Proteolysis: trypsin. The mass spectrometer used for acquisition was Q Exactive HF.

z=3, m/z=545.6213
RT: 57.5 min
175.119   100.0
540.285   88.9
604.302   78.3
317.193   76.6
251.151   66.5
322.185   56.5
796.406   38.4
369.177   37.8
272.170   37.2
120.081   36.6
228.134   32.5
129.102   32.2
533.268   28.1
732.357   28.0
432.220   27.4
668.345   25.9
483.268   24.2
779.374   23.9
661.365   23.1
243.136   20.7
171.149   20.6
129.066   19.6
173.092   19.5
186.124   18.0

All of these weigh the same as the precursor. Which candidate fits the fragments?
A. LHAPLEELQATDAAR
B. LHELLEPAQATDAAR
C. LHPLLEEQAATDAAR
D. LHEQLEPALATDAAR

Candidate A. For the b and y ions, the match counts are 9 for A, 7 for B, 6 for C and 6 for D.

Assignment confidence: 0.99
What each peak is:
175.119: y1+ +R
317.193: y3+ +AA
432.220: y4+ +D
533.268: y5+ +T
604.302: y6+ +A
732.357: y7+ +Q
251.151: b2+ +LH
322.185: b3+ +A
661.365: b6+ +PLE
173.092: int AT
243.136: int LE
Probable co-eluting peptide: EGDIVAGVVQQGPNPR, charge 3, m/z 545.95; its peaks: y2+ 272.170, y4+ 483.268, y5+ 540.285, y6+ 668.345, y7+ 796.406